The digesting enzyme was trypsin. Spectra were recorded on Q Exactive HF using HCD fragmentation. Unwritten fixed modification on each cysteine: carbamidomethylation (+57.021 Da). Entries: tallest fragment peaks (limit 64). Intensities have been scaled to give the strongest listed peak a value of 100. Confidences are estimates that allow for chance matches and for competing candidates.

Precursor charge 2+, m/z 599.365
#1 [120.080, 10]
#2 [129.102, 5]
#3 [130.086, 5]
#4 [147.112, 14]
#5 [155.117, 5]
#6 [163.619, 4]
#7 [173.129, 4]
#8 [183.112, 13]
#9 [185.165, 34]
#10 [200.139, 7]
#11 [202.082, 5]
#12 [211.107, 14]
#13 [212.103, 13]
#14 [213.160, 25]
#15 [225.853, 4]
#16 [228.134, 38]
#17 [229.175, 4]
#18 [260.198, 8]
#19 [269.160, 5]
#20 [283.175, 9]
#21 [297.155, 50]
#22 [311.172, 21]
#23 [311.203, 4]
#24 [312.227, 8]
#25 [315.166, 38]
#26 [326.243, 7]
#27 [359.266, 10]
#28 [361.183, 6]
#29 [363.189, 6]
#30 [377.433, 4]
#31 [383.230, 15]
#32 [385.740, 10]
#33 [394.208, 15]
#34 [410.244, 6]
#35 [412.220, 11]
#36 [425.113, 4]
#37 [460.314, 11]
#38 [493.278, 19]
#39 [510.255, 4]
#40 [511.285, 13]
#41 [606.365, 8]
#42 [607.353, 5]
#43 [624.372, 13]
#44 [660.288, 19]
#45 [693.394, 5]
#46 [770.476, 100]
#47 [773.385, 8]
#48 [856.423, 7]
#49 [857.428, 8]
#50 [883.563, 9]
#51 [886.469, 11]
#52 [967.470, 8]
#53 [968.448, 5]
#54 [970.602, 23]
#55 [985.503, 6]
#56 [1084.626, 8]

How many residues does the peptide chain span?
Residues: 11.

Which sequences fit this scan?
LNSLPNVTVLK
Confidence in the match: firm, 99%

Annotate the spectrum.
129.102 (y1-18), 130.086 (y1-17), 147.112 (y1), 185.165 (internal VL-28), 200.139 (a2), 202.082 (internal NS), 211.107 (b2-17), 212.103 (internal PN), 213.160 (internal VL), 228.134 (b2), 260.198 (y2), 297.155 (b3-18), 311.172 (internal PNV), 315.166 (b3), 359.266 (y3), 385.740 (y7(2+)), 410.244 (b4-18), 412.220 (internal NSLP), 460.314 (y4), 511.285 (internal PNVTV), 624.372 (internal PNVTVL), 770.476 (y7), 883.563 (y8), 970.602 (y9), 1084.626 (y10)

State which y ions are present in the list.
y1, y2, y3, y4, y7, y8, y9 and y10.

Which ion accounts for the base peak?
That's y7 at m/z 770.476, in other words the last 7 residues (PNVTVLK), charge 1+.

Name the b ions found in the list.
b2 and b3.